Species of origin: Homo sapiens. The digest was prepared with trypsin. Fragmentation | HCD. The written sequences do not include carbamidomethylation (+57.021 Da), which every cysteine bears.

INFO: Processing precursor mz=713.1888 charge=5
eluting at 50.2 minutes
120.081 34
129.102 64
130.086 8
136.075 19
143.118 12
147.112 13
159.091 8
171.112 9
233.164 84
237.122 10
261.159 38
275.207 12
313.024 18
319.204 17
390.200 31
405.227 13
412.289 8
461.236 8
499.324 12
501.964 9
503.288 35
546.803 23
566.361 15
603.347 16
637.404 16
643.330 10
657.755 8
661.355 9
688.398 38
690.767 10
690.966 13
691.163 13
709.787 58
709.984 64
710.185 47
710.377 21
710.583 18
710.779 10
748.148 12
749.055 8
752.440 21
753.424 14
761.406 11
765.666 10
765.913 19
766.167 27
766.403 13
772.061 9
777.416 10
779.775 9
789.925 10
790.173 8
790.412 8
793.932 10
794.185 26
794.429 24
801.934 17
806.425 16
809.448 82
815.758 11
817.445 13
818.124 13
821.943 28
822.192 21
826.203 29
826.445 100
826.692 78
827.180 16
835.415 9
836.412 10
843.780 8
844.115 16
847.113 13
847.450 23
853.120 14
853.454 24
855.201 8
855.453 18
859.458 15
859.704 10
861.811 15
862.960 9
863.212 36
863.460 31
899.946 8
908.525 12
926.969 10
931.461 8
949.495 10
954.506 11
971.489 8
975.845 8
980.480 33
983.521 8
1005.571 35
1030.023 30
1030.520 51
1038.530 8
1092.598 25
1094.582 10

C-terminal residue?
K (lysine).

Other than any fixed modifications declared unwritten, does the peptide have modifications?
No reportable modification.

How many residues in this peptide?
The peptide is 32 residues long.

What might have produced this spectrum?
LFELAKDYMNGTGRYTVVKGIISPVGDAYKKK [confident, 99%]

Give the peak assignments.
Imm-F 120.081
y1-H2O 129.102
y1-NH3 130.086
Imm-Y 136.075
y1 147.112
a2 233.164
b2 261.159
y2 275.207
y5++ 319.204
b3 390.200
y7++ 405.227
internal KGII 412.289
internal FELA 461.236
y14+++ 501.964
b4 503.288
y10++ 546.803
y4 566.361
y11++ 603.347
y5 637.404
y13++ 688.398
precursor-NH3^5 709.787
precursor-NH3^5 13C 709.984
precursor-NH3^5 13C2 710.185
y6 752.440
y22+++ 779.775
y7 809.448
b7 817.445
b23+++ 853.120
b23+++ 13C 853.454
y8 908.525
b17-H2O++ 971.489
b27+++ 975.845
b17++ 980.480
y9 1005.571
b18++ 1030.023
b18++ 13C 1030.520
y10 1092.598

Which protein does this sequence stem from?
Nicotinamide/nicotinic acid mononucleotide adenylyltransferase 1 (NMNAT1, Q9HAN9), residues 27 to 58.

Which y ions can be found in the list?
y1, y2, y4, y5, y6, y7, y8, y9, y10, y11, y13, y14 and y22.